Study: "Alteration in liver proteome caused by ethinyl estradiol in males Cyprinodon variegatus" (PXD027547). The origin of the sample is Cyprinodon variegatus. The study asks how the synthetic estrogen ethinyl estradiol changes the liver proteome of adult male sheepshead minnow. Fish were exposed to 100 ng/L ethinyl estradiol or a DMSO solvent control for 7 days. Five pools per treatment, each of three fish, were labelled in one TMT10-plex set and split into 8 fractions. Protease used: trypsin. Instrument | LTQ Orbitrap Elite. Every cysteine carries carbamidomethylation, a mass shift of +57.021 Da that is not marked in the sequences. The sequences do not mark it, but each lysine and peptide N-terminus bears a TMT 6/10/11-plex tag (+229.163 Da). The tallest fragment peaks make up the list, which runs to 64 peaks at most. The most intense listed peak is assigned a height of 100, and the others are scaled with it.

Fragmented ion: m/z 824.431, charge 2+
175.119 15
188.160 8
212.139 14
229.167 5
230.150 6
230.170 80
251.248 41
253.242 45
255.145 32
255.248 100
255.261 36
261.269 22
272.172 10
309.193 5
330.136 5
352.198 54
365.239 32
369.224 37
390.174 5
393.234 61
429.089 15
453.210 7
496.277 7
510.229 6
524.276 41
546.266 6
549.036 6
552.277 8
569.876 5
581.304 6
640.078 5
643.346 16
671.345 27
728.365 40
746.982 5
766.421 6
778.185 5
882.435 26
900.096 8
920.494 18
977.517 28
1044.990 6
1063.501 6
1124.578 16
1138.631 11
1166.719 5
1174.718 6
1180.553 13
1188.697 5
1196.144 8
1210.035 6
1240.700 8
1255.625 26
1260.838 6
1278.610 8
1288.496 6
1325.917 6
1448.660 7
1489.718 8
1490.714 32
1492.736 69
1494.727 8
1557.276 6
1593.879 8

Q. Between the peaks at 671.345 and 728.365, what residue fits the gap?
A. The gap equals 57.020 and corresponds to glycine (G), which has a residue mass of 57.021.

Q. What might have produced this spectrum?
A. YMFGPGPSNVPPR 99%

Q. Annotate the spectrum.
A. y1 (175.119); y2 (272.172); y3 (369.224); y7 (766.421); y9 (920.494); y10 (977.517); y11 (1124.578); y12 (1255.625); b1 (393.234); b2 (524.276); b3 (671.345); b4 (728.365); b6 (882.435); y2-NH3 (255.145); y3-NH3 (352.198); a1 (365.239); a2 (496.277); a3 (643.346); internal-PGPSN (453.210); internal-PGPSNV (552.277); cleaved tag (230.170)

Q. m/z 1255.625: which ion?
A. What appears at m/z 1255.625 is y12, namely the last 12 residues (MFGPGPSNVPPR), charge 1+.

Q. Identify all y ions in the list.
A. y1, y2, y3, y7, y9, y10, y11 and y12.

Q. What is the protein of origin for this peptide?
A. Alanine--glyoxylate aminotransferase (A0A3Q2GMP5), residues 22 to 34 (not unique: other genes encoding it, 1).